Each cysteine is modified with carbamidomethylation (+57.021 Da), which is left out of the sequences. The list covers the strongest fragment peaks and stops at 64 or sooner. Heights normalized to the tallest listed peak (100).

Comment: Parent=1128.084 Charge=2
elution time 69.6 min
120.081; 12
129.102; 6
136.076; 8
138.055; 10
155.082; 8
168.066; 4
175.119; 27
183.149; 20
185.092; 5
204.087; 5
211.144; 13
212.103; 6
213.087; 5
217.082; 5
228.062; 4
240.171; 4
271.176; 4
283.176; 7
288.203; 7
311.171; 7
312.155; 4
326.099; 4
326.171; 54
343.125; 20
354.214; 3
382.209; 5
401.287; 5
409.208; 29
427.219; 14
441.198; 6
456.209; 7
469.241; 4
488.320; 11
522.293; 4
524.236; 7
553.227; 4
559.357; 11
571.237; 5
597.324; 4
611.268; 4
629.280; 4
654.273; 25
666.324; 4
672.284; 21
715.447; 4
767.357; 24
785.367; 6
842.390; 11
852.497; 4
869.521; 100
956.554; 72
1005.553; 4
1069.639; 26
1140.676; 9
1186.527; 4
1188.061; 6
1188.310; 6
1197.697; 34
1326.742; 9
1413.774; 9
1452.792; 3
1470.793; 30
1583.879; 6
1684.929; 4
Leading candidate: [Carbamyl]-SDPLDTLGSEGALSPGGVASLLR
Est. probability: 0.99
Calculated monoisotopic mass: 2254.1441 Da
Precursor neutral mass: 2254.153 Da
Residues the ladder does not order: S1-D2, P15-G16, G17-V18
Fragment ions:
155.08,int PG
175.12,y(1)
183.15,int PL-CO
185.09,int SP
211.14,int PL
212.10,int PGG
213.09,int DP
217.08,int DT
228.06,b(2)-H2O
271.18,y(2)-NH3
288.20,y(2)
311.17,int PGGV
326.17,int DPL
343.13,b(3)
382.21,int PGGVA
401.29,y(3)
427.22,int PLDT
441.20,int DPLD
456.21,b(4)
469.24,int PGGVAS
488.32,y(4)
553.23,b(5)-H2O
559.36,y(5)
571.24,b(5)
597.32,int PLDTLG
654.27,b(6)-H2O
672.28,b(6)
715.45,y(7)
767.36,b(7)-H2O
785.37,b(7)
842.39,b(8)
852.50,y(9)-NH3
869.52,y(9)
956.55,y(10)
1005.55,y(21)^2
1069.64,y(11)
1140.68,y(12)
1186.53,b(12)
1197.70,y(13)
1326.74,y(14)
1413.77,y(15)
1452.79,y(16)-H2O
1470.79,y(16)
1583.88,y(17)
1684.93,y(18)

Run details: Species: Homo sapiens. Conditions of this sample: material: plasma; extract: strong anion exchange eluate, 0.4 M NaCl, chondroitinase ABC; method: Q Exactive, HCD. The fragments were produced by HCD.